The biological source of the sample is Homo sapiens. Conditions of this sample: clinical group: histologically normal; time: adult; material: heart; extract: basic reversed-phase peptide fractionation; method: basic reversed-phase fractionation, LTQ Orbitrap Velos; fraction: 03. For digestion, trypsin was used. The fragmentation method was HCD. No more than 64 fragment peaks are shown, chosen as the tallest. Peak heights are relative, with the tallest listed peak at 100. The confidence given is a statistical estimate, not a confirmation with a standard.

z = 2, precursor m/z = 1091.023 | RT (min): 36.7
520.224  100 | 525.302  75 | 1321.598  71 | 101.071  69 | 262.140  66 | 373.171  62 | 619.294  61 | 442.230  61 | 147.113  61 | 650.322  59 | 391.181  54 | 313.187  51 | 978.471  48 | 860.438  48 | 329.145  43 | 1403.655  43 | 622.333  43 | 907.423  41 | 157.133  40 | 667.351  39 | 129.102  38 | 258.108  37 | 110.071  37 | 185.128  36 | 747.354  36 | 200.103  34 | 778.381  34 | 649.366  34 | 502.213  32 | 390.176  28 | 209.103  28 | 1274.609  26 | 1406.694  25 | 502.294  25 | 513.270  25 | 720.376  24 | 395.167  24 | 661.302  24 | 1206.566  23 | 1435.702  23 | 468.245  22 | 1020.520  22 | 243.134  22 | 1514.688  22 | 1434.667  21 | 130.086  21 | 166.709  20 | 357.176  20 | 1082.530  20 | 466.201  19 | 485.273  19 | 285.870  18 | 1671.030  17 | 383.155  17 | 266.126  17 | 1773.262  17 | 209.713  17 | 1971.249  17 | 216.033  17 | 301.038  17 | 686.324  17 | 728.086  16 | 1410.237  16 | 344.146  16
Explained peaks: 101.071 -> Imm-Q, 110.071 -> Imm-H, 129.102 -> y1-H2O, 130.086 -> y1-NH3, 147.113 -> y1, 157.133 -> a2, 185.128 -> b2, 209.103 -> AH internal, 258.108 -> QE internal, 262.140 -> y2, 266.126 -> HQ internal, 313.187 -> b3, 329.145 -> QEA internal, 344.146 -> LDD internal, 357.176 -> DLQ internal, 373.171 -> y3-H2O, 391.181 -> y3, 395.167 -> HQQ[Deamidated] internal, 442.230 -> b4, 466.201 -> QEAH internal, 485.273 -> a5, 502.213 -> y4-H2O, 513.270 -> b5, 520.224 -> y4, 619.294 -> y5, 622.333 -> a6, 650.322 -> b6, 661.302 -> b12(2+), 747.354 -> y6, 778.381 -> b7, 860.438 -> y7, 907.423 -> b8, 978.471 -> b9, 1206.566 -> b11, 1274.609 -> y11, 1321.598 -> b12, 1403.655 -> y12, 1406.694 -> a13, 1434.667 -> b13, 1514.688 -> y13-NH3
Interpretation: ALQEAHQQ[Deamidated]ALDDLQVEEDK (confidence 99%)
Formula: C91H145N25O37 | Calculated monoisotopic mass: 2180.0233 Da | Intensity explained: 74% | Species: Homo sapiens | Neutral mass: 2180.031 Da